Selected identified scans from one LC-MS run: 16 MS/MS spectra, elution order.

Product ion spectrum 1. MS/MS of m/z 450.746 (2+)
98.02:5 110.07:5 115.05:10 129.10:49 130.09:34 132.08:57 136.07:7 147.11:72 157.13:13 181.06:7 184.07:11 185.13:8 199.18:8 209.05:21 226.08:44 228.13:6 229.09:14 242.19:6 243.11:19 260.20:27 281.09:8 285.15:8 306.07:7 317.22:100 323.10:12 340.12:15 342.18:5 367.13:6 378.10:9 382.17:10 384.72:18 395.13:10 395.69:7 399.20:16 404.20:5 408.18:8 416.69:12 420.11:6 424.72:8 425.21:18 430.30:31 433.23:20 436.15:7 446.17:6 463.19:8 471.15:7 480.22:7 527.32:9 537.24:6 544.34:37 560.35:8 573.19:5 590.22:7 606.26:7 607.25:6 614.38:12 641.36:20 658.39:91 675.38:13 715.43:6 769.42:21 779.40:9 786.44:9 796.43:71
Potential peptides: {"NQNNLGLK": "99%"}
Annotation: y_1+ +K at 147.11, y_2+ +L at 260.20, y_3+ +G at 317.22, y_4+ +L at 430.30, y_5+ +N at 544.34, y_6+ +N at 658.39, y_7+ +Q at 786.44, b_2+ +NQ at 243.11, y_1-H2O+ at 129.10, y_1-NH3+ at 130.09, y_2-H2O+ at 242.19, y_5-NH3+ at 527.32, y_6-NH3+ at 641.36, y_7-NH3+ at 769.42, b_2-NH3+ at 226.08, b_3-NH3+ at 340.12, NL internal at 228.13, NN internal at 229.09, NLG internal at 285.15, NNL internal at 342.18, NNLG internal at 399.20

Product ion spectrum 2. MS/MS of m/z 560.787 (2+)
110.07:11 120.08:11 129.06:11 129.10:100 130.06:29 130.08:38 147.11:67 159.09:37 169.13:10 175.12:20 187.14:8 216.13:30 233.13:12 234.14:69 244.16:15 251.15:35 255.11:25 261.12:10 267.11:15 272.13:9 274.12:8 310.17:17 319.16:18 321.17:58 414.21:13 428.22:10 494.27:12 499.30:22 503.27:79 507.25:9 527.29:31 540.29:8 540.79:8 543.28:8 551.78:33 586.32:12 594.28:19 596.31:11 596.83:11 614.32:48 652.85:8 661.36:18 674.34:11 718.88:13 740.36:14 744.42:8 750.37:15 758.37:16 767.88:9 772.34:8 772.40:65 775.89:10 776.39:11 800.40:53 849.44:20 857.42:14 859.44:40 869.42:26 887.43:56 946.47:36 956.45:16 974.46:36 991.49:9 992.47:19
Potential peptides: {"DRVGVSWSSK": "99%"}
Annotation: y_1+ +K at 147.11, y_2+ +S at 234.14, y_3+ +S at 321.17, y_4+ +W at 507.25, y_5+ +S at 594.28, y_7+ +GV at 750.37, y_8+ +V at 849.44, y_9++ +R at 503.27, b_2+ +DR at 272.13, b_4+ +VG at 428.22, b_5+ +V at 527.29, b_6+ +S at 614.32, b_7+ +W at 800.40, b_8+ +S at 887.43, b_9+ +S at 974.46, y_1-H2O+ at 129.10, y_1-NH3+ at 130.08, y_2-H2O+ at 216.13, y_9-H2O++ at 494.27, b_2-NH3+ at 255.11, b_6-H2O+ at 596.31, b_8-H2O+ at 869.42, b_9-H2O+ at 956.45, a_5+ at 499.30, a_6+ at 586.32, a_7+ at 772.40, a_8+ at 859.44, a_9+ at 946.47, p-H2O++ at 551.78, SW internal at 274.12, imm W at 159.09

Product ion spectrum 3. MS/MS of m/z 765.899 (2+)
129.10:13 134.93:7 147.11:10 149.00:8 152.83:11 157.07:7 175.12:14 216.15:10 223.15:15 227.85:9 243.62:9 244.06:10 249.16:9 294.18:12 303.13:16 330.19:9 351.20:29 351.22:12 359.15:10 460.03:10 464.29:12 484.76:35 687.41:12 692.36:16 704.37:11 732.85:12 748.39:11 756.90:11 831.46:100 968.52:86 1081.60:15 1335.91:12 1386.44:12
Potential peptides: {"FSSGAIHGSLTQGIR": "90%"}
Annotation: y_1+ +R at 175.12, y_6+ at 687.41, y_8+ +GS at 831.46, y_9+ +H at 968.52, y_9++ at 484.76, y_10+ +I at 1081.60, y_14++ at 692.36, p-H2O++ at 756.90, SSGA internal at 303.13

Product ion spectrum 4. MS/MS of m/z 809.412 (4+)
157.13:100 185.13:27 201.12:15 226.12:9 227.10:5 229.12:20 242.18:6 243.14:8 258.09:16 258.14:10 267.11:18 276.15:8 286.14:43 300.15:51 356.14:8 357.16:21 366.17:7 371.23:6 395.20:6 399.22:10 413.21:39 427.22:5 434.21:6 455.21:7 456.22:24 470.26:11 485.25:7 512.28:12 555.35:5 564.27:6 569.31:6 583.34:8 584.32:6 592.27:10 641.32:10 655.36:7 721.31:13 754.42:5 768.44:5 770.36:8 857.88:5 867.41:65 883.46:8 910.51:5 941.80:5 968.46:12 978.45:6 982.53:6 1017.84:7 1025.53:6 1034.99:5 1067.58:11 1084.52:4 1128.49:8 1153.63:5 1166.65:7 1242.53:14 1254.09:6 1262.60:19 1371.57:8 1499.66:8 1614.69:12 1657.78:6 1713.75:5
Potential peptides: {"AIDLGLKPC[Carbamidomethyl]VVINKVDKENC[Carbamidomethyl]TPEEVHEK": "99%"}
Annotation: y_2+ +EK at 276.15, y_3+ +H at 413.21, y_4+ +V at 512.28, y_5+ +E at 641.32, y_6+ +E at 770.36, y_7+ +P at 867.41, y_7++ at 434.21, y_8+ +T at 968.46, y_9+ +C[Carbamidomethyl] at 1128.49, y_10+ +N at 1242.53, y_11+ +E at 1371.57, y_12+ +K at 1499.66, y_13+ +D at 1614.69, y_14+ +V at 1713.75, y_16++ +NK at 978.45, y_17++ +I at 1034.99, y_18++ +V at 1084.52, y_21++ +PC[Carbamidomethyl]V at 1262.60, b_2+ +AI at 185.13, b_3+ +D at 300.15, b_5+ +LG at 470.26, b_6+ +L at 583.34, b_10+ at 1067.58, b_11+ +V at 1166.65, y_2-H2O+ at 258.14, y_3-H2O+ at 395.20, y_21-NH3++ at 1254.09, a_2+ at 157.13, a_6+ at 555.35, ID-CO internal at 201.12, PE internal at 227.10, ID internal at 229.12, LK internal at 242.18, NK internal at 243.14, PC[Carbamidomethyl] internal at 258.09, HE internal at 267.11, DLG internal at 286.14, PEE internal at 356.14, PC[Carbamidomethyl]V internal at 357.16, EVH internal at 366.17, IDLG internal at 399.22, PEEV internal at 455.21, PC[Carbamidomethyl]VV internal at 456.22, KPC[Carbamidomethyl]V internal at 485.25, PC[Carbamidomethyl]VVI internal at 569.31, PEEVH internal at 592.27, PEEVHE internal at 721.31

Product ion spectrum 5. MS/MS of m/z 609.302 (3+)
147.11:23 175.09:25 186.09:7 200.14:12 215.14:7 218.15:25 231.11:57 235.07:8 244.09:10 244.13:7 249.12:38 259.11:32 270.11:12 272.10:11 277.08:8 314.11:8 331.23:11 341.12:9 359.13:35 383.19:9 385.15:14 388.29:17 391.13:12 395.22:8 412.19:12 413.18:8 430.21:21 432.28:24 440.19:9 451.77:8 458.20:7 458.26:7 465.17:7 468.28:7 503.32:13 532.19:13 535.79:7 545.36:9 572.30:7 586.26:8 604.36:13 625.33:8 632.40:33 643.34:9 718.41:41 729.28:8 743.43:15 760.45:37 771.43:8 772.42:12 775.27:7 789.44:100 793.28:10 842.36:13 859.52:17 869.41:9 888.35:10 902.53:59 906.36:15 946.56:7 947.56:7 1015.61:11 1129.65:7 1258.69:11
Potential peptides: {"EFGSM[Oxidation]ENLLANTDKLK": "99%"}
Annotation: y_1+ +K at 147.11, y_3+ +KL at 388.29, y_4+ +D at 503.32, y_5+ +T at 604.36, y_6+ +N at 718.41, y_7+ +A at 789.44, y_7++ at 395.22, y_8+ +L at 902.53, y_8++ at 451.77, y_9+ +L at 1015.61, y_10+ +N at 1129.65, y_11+ +E at 1258.69, y_7-H2O+ at 771.43, y_7-NH3+ at 772.42, b_2-H2O+ at 259.11, b_7-H2O+ at 793.28, b_8-H2O+ at 906.36, a_2+ at 249.12, SM[Oxidation] internal at 235.07, EN internal at 244.09, DK internal at 244.13, M[Oxidation]E internal at 277.08, M[Oxidation]EN internal at 391.13, TDKL internal at 458.26

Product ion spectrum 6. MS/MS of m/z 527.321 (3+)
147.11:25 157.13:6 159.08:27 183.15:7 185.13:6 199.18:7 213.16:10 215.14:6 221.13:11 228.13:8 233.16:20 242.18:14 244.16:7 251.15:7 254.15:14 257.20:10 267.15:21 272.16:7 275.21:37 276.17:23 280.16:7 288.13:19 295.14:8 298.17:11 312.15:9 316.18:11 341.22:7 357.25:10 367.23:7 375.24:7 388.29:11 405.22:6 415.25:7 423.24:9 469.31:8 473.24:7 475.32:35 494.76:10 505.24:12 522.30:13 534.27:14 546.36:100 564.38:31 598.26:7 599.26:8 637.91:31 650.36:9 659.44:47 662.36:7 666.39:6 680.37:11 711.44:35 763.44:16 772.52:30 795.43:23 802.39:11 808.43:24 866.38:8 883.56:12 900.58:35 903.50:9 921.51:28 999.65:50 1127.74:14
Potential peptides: {"GTFFKVQLIASIKK": "99%"}
Annotation: y_1+ +K at 147.11, y_2+ +K at 275.21, y_3+ +I at 388.29, y_4+ +S at 475.32, y_5+ +A at 546.36, y_6+ +I at 659.44, y_7+ +L at 772.52, y_8+ +Q at 900.58, y_9+ +V at 999.65, y_10+ +K at 1127.74, y_10++ at 564.38, y_11++ +F at 637.91, y_12++ +F at 711.44, b_2+ +GT at 159.08, b_6+ at 680.37, b_7+ +Q at 808.43, b_8+ +L at 921.51, y_2-H2O+ at 257.20, y_8-NH3+ at 883.56, b_3-H2O+ at 288.13, b_6-H2O+ at 662.36, b_8-H2O+ at 903.50, IA-CO internal at 157.13, IA internal at 185.13, VQ internal at 228.13, IK internal at 242.18, IAS-H2O internal at 254.15, FF-CO internal at 267.15, IAS internal at 272.16, FK internal at 276.17, FF internal at 295.14, VQL internal at 341.22, FKV internal at 375.24, FFK internal at 423.24, KVQL internal at 469.31, FFKV internal at 522.30

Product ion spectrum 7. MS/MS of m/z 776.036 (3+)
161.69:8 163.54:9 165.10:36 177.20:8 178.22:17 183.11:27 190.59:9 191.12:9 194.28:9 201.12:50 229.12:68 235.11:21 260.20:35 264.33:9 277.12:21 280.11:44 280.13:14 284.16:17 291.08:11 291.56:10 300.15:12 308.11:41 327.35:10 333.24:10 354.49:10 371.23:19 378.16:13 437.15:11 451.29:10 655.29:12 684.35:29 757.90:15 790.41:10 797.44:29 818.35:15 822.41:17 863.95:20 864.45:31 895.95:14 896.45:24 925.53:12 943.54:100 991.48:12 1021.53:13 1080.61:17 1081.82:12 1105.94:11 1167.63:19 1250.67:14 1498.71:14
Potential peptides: {"IDFC[Carbamidomethyl]FETVM[Oxidation]SHPSKIEEIK": "90%"}
Annotation: y_2+ +IK at 260.20, y_8+ at 943.54, y_9+ +H at 1080.61, y_10+ +S at 1167.63, y_13++ +TVM[Oxidation] at 757.90, y_14++ +E at 822.41, y_15++ +F at 895.95, b_2+ +ID at 229.12, y_3-H2O+ at 371.23, y_8-H2O+ at 925.53, y_11-CH4SO+ at 1250.67, y_14-CH4SO++ at 790.41, y_15-CH4SO++ at 863.95, a_2+ at 201.12, FET internal at 378.16, C[Carbamidomethyl]FE internal at 437.15, PSKIEE internal at 684.35, y_15-CH4SO++ isotope at 864.45, y_15++ isotope at 896.45

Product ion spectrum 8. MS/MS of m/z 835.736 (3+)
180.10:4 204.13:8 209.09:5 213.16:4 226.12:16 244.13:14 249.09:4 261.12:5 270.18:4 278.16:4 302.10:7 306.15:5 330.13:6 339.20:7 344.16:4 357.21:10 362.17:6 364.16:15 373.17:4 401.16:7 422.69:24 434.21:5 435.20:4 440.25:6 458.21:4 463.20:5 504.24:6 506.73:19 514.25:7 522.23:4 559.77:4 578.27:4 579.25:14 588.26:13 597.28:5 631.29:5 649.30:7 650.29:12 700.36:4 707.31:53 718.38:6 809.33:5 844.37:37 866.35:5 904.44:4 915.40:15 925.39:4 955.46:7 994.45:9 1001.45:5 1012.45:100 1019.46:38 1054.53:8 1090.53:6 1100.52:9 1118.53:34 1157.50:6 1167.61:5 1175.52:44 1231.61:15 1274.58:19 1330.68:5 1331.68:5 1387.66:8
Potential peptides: {"DKIM[Oxidation]TLADDVIVYPAHGAGSAC[Carbamidomethyl]GK": "99%"}
Annotation: y_2+ +GK at 204.13, y_3+ +C[Carbamidomethyl] at 364.16, y_4+ +A at 435.20, y_5+ +S at 522.23, y_6+ +G at 579.25, y_7+ +A at 650.29, y_8+ +G at 707.31, y_9+ +H at 844.37, y_9++ at 422.69, y_10+ +A at 915.40, y_10++ at 458.21, y_11+ +P at 1012.45, y_11++ at 506.73, y_12+ +Y at 1175.52, y_12++ at 588.26, y_13+ +V at 1274.58, y_14+ +I at 1387.66, b_2+ +DK at 244.13, b_3+ +I at 357.21, b_4+ +M[Oxidation] at 504.24, b_6+ +TL at 718.38, b_8+ +AD at 904.44, b_9+ +D at 1019.46, b_10+ +V at 1118.53, b_10++ at 559.77, b_11+ +I at 1231.61, b_12+ +V at 1330.68, y_11-H2O+ at 994.45, y_12-H2O+ at 1157.50, b_2-H2O+ at 226.12, b_3-H2O+ at 339.20, b_4-CH4SO+ at 440.25, b_6-H2O+ at 700.36, b_9-H2O+ at 1001.45, b_10-CH4SO+ at 1054.53, b_10-H2O+ at 1100.52, b_11-CH4SO+ at 1167.61, b_18-NH3++ at 955.46, a_10+ at 1090.53, VI internal at 213.16, M[Oxidation]T internal at 249.09, IM[Oxidation] internal at 261.12, ADD internal at 302.10, PAH internal at 306.15, DDV internal at 330.13, IM[Oxidation]T-H2O internal at 344.16, IM[Oxidation]T internal at 362.17, ADDV internal at 401.16, PAHGA internal at 434.21, b_12+ isotope at 1331.68

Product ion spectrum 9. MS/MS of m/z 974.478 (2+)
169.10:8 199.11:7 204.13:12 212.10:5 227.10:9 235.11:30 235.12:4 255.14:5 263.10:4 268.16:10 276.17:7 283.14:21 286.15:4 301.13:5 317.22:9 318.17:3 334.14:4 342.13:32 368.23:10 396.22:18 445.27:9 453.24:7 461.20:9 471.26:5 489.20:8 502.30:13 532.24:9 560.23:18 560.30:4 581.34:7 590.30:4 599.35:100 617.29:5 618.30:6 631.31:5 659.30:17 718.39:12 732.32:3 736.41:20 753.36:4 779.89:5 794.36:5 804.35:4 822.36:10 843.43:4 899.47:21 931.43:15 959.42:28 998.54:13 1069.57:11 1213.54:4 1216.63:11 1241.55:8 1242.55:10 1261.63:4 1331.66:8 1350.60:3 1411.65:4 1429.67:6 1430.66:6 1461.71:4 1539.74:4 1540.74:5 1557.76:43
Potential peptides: {"DFKPEDFAVYHPGGALGK": "99%"}
Annotation: y_2+ +GK at 204.13, y_3+ +L at 317.22, y_5+ +GA at 445.27, y_6+ +G at 502.30, y_7+ +P at 599.35, y_8+ +H at 736.41, y_9+ +Y at 899.47, y_10+ +V at 998.54, y_11+ +A at 1069.57, y_12+ +F at 1216.63, y_13+ +D at 1331.66, y_15+ +PE at 1557.76, y_16++ +K at 843.43, b_2+ +DF at 263.10, b_5+ +KPE at 617.29, b_6+ +D at 732.32, y_15-H2O+ at 1539.74, y_15-NH3+ at 1540.74, a_2+ at 235.11, PE-CO internal at 199.11, PGG internal at 212.10, PE internal at 227.10, HP internal at 235.12, FK internal at 276.17, PGGA internal at 283.14, YH internal at 301.13, DFA internal at 334.14, PED internal at 342.13, PGGAL internal at 396.22, PGGALG internal at 453.24, PEDF internal at 489.20, PEDFA internal at 560.23, PEDFAV internal at 659.30

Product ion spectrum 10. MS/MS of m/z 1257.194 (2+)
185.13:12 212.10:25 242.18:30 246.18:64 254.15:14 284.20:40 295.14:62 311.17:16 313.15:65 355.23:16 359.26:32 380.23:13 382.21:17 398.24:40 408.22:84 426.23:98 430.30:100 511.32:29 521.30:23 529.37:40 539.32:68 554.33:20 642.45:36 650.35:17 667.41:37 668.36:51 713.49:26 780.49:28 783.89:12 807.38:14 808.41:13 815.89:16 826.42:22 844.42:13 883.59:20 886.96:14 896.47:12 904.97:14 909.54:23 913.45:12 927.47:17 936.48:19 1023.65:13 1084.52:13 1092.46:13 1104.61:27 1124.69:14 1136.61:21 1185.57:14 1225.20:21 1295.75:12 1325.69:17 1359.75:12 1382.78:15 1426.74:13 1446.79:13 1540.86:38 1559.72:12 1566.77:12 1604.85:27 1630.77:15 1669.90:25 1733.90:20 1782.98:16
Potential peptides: {"LKPGGTIIEGTSGNTGM[Oxidation]GLALVAIVK": "99%"}
Annotation: y_2+ +VK at 246.18, y_3+ +I at 359.26, y_4+ +A at 430.30, y_5+ +V at 529.37, y_6+ +L at 642.45, y_7+ +A at 713.49, y_9+ +GL at 883.59, y_14+ at 1359.75, y_15+ +S at 1446.79, y_17+ +GT at 1604.85, y_18+ +E at 1733.90, y_24++ at 1136.61, b_2+ +LK at 242.18, b_6+ at 554.33, b_7+ +I at 667.41, b_8+ +I at 780.49, b_9+ +E at 909.54, b_14+ at 1325.69, b_15+ +T at 1426.74, b_18++ +GM[Oxidation]G at 844.42, b_20++ +LA at 936.48, y_11-CH4SO+ at 1023.65, y_12-CH4SO+ at 1124.69, y_14-CH4SO+ at 1295.75, y_15-CH4SO+ at 1382.78, y_17-CH4SO+ at 1540.86, y_18-CH4SO+ at 1669.90, y_19-CH4SO+ at 1782.98, y_24-CH4SO++ at 1104.61, b_20-H2O++ at 927.47, p-CH4SO++ at 1225.20, PGG internal at 212.10, ALV internal at 284.20, PGGT internal at 313.15, GLAL internal at 355.23, PGGTI internal at 426.23, PGGTII internal at 539.32

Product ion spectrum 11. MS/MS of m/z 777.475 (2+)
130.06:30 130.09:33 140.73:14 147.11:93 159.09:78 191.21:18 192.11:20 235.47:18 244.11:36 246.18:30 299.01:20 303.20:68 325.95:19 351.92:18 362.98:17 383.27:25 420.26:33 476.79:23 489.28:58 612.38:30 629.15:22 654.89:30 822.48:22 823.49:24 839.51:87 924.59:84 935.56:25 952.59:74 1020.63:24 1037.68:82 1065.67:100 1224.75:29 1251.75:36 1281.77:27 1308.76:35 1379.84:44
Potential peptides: {"RILTQLNLLWGVK": "99%"}
Annotation: y_1+ +K at 147.11, y_2+ +V at 246.18, y_3+ +G at 303.20, y_4+ +W at 489.28, b_3+ +RIL at 383.27, b_5+ +TQ at 612.38, b_7+ +LN at 839.51, b_7++ at 420.26, b_8+ +L at 952.59, b_8++ at 476.79, b_9+ +L at 1065.67, b_10+ +W at 1251.75, b_11+ +G at 1308.76, b_11++ at 654.89, y_1-NH3+ at 130.09, y_12-H2O+ at 1379.84, b_7-NH3+ at 822.48, b_8-NH3+ at 935.56, a_8+ at 924.59, a_9+ at 1037.68, WG internal at 244.11, imm W at 159.09

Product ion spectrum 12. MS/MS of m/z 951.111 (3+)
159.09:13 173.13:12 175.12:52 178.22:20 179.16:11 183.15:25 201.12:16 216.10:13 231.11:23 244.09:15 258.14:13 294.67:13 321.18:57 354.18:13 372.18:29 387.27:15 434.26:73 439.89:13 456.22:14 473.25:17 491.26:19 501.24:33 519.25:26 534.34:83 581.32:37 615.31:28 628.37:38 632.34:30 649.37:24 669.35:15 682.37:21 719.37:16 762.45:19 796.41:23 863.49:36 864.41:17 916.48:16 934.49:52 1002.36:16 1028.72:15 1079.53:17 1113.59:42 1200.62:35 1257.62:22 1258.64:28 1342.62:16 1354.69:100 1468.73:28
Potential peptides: {"SNKWENYNM[Oxidation]SLNPGSYSTLDFVIR": "90%"}
Annotation: y_1+ +R at 175.12, y_3+ +VI at 387.27, y_4+ +F at 534.34, y_5+ +D at 649.37, y_6+ +L at 762.45, y_7+ +T at 863.49, y_9+ +YS at 1113.59, y_10+ +S at 1200.62, y_11+ +G at 1257.62, y_12+ +P at 1354.69, y_13+ +N at 1468.73, y_5-NH3+ at 632.34, imm W at 159.09

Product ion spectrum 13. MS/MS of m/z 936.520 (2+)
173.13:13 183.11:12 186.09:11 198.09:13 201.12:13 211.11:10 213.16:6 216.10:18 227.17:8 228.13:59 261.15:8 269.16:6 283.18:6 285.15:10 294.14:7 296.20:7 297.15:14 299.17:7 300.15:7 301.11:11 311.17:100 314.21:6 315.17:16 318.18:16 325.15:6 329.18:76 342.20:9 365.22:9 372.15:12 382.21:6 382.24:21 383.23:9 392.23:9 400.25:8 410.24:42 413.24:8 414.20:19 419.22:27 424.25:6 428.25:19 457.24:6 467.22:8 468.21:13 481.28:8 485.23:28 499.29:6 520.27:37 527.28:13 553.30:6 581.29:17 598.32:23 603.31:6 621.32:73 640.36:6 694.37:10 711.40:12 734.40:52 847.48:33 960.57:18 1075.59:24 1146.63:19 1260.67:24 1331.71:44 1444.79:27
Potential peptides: {"LNTVIANADIIITTTGNK": "99%"}
Annotation: y_2+ +NK at 261.15, y_3+ +G at 318.18, y_4+ +T at 419.22, y_5+ +T at 520.27, y_6+ +T at 621.32, y_7+ +I at 734.40, y_8+ +I at 847.48, y_9+ +I at 960.57, y_10+ +D at 1075.59, y_11+ +A at 1146.63, y_12+ +N at 1260.67, y_13+ +A at 1331.71, y_14+ +I at 1444.79, b_2+ +LN at 228.13, b_3+ +T at 329.18, b_4+ +V at 428.25, y_6-H2O+ at 603.31, b_2-NH3+ at 211.11, b_3-H2O+ at 311.17, b_4-H2O+ at 410.24, a_4+ at 400.25, TV-CO internal at 173.13, TV-H2O internal at 183.11, AN internal at 186.09, NT-H2O internal at 198.09, TV internal at 201.12, VI internal at 213.16, NT internal at 216.10, II internal at 227.17, TVI-H2O internal at 296.20, NTV-H2O internal at 297.15, IAN internal at 299.17, ADI internal at 300.15, NAD internal at 301.11, TVI internal at 314.21, NTV internal at 315.17, DII internal at 342.20, ANAD internal at 372.15, ADII internal at 413.24, NADI internal at 414.20

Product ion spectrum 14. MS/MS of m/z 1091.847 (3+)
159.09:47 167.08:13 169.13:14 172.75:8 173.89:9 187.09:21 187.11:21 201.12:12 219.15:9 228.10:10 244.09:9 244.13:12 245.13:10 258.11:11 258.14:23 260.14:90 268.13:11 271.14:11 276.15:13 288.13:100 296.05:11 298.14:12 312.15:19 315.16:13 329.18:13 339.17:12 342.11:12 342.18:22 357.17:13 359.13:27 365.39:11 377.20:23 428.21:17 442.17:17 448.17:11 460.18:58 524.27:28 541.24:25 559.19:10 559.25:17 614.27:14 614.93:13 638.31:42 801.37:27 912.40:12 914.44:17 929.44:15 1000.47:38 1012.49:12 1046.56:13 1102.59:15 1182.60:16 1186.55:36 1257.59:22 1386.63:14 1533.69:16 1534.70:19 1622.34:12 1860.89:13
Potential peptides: {"TWGDVPSTAAADKNGVAVFEAWAQYNFTEK": "90%"}
Annotation: y_2+ +EK at 276.15, y_3+ +T at 377.20, y_4+ +F at 524.27, y_5+ +N at 638.31, y_6+ +Y at 801.37, y_7+ +Q at 929.44, y_8+ +A at 1000.47, y_9+ +W at 1186.55, y_10+ +A at 1257.59, y_11+ +E at 1386.63, y_12+ +F at 1533.69, b_2+ +TW at 288.13, b_4+ +GD at 460.18, b_5+ +V at 559.25, y_2-H2O+ at 258.14, y_7-NH3+ at 912.40, b_4-H2O+ at 442.17, b_5-H2O+ at 541.24, a_2+ at 260.14, DK internal at 244.13, AAD internal at 258.11, NGV internal at 271.14, DVP internal at 312.15, ADK internal at 315.16, NGVA internal at 342.18, PSTA internal at 357.17, WGD internal at 359.13, PSTAA internal at 428.21, imm W at 159.09, y_12+ isotope at 1534.70

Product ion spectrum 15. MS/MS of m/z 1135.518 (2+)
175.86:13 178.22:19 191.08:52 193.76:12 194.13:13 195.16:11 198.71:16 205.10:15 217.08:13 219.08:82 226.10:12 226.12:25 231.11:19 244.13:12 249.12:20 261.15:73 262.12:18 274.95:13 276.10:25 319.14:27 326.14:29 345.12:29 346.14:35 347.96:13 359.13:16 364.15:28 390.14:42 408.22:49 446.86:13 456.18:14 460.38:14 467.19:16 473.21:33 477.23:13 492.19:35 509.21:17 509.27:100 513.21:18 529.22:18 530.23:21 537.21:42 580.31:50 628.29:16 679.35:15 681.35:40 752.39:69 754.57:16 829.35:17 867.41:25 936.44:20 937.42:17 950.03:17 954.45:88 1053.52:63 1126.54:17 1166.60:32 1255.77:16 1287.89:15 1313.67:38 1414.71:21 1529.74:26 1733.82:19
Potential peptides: {"M[Oxidation]AGNFGFDTFIVSDATATFNK": "99%"}
Annotation: y_2+ +NK at 261.15, y_3+ +F at 408.22, y_4+ +T at 509.27, y_5+ +A at 580.31, y_6+ +T at 681.35, y_7+ +A at 752.39, y_8+ +D at 867.41, y_9+ +S at 954.45, y_10+ +V at 1053.52, y_11+ +I at 1166.60, y_12+ +F at 1313.67, y_13+ +T at 1414.71, y_14+ +D at 1529.74, y_16+ +GF at 1733.82, b_2+ +M[Oxidation]A at 219.08, b_3+ +G at 276.10, b_4+ +N at 390.14, b_5+ +F at 537.21, y_2-NH3+ at 244.13, y_9-H2O+ at 936.44, y_9-NH3+ at 937.42, b_4-CH4SO+ at 326.14, b_5-CH4SO+ at 473.21, b_6-CH4SO+ at 530.23, a_2+ at 191.08, a_5+ at 509.21, FG internal at 205.10, DT internal at 217.08, TF-H2O internal at 231.11, TF internal at 249.12, NF internal at 262.12, GNF internal at 319.14, FDT-H2O internal at 346.14, FDT internal at 364.15, FGFD internal at 467.19, DTFI internal at 477.23

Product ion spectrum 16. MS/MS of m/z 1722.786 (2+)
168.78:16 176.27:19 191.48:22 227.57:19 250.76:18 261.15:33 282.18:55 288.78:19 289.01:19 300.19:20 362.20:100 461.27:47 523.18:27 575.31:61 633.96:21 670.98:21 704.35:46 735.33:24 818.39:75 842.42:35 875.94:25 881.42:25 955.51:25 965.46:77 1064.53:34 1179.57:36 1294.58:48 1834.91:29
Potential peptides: {"VSLLEDQGINAEM[Oxidation]PYM[Oxidation]DLVDDVFNENVTNK": "90%"}
Annotation: y_2+ +NK at 261.15, y_3+ +T at 362.20, y_4+ +V at 461.27, y_5+ +N at 575.31, y_6+ +E at 704.35, y_7+ +N at 818.39, y_8+ +F at 965.46, y_9+ +V at 1064.53, y_10+ +D at 1179.57, y_11+ +D at 1294.58, b_3+ +VSL at 300.19, b_8+ at 842.42, b_9+ +I at 955.51, b_3-H2O+ at 282.18, PYM[Oxidation]D internal at 523.18, PYM[Oxidation]DLV internal at 735.33

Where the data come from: The biological material was derived from Flavobacterium johnsoniae UW101. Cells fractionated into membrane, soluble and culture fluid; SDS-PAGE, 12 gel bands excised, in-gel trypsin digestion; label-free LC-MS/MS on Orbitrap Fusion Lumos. Sample details: strain: UW101; material: soluble fraction; extract: SDS-PAGE gel bands, trypsin digest. The digest was prepared with trypsin. Acquired on Orbitrap Fusion Lumos.